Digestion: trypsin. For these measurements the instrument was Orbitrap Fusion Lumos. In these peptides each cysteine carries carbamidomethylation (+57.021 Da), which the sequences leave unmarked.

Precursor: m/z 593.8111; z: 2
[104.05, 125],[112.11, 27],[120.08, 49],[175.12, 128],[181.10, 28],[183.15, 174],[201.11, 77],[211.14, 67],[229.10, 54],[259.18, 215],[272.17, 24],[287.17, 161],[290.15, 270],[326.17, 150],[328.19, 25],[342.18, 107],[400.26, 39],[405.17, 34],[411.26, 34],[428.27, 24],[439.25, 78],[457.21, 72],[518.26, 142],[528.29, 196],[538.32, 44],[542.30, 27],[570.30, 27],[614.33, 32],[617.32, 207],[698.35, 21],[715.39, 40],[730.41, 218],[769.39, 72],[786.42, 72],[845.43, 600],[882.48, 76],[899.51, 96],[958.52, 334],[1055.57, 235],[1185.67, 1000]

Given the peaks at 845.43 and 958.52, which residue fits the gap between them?
The two peaks differ by 113.09; this matches leucine or isoleucine (L/I), residue mass 113.08.

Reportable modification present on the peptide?
None to report.

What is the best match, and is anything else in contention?
MPIDLVIDDR [very high]

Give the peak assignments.
104.05: M immonium, 175.12: y1, 183.15: int(PI-CO), 201.11: a2, 211.14: int(PI), 229.10: b2, 290.15: y2, 326.17: int(PID), 328.19: int(DLV), 342.18: b3, 405.17: y3, 439.25: int(PIDL), 457.21: b4, 518.26: y4, 528.29: y9++, 538.32: int(PIDLV), 542.30: a5, 570.30: b5, 617.32: y5, 730.41: y6, 845.43: y7, 958.52: y8, 1055.57: y9

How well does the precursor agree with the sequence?
Since the calculated m/z is 593.8105, the error works out to +1.1 ppm.